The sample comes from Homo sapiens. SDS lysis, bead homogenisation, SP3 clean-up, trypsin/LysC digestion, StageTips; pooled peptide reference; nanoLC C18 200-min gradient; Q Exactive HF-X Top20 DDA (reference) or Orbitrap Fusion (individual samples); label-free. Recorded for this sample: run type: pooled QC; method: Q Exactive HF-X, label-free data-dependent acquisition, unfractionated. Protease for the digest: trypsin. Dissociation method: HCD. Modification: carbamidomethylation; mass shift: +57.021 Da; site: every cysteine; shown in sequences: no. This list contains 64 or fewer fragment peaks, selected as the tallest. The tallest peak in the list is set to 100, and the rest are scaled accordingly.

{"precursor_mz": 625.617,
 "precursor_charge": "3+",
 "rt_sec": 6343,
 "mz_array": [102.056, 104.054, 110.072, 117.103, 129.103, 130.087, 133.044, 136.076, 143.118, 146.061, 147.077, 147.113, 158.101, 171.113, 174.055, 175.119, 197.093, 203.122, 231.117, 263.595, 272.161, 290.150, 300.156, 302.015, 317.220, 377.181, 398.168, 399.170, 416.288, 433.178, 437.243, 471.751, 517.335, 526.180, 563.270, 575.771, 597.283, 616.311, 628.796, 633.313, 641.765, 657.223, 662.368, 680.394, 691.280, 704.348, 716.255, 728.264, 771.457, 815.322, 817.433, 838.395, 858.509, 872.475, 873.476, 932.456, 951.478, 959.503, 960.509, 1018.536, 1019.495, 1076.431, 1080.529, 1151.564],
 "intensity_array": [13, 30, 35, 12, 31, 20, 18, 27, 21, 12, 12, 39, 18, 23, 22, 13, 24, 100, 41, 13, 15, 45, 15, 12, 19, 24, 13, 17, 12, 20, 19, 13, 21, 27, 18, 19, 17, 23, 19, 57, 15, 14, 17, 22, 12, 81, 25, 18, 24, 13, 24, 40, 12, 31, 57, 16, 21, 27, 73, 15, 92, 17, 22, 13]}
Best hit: HNNCMAECLT(-18.01)PAIYAK, 35%
Observed mass: 1873.829 Da
Annotation: 102.06 immonium E, 104.05 immonium M, 110.07 immonium H, 129.10 y1-H2O, 130.09 y1-NH3, 133.04 immonium C(cam), 136.08 immonium Y, 147.11 y1, 263.60 b4^2, 526.18 b4, 657.22 b5, 691.28 b12^2, 728.26 b6, 858.51 y8, 1018.54 y9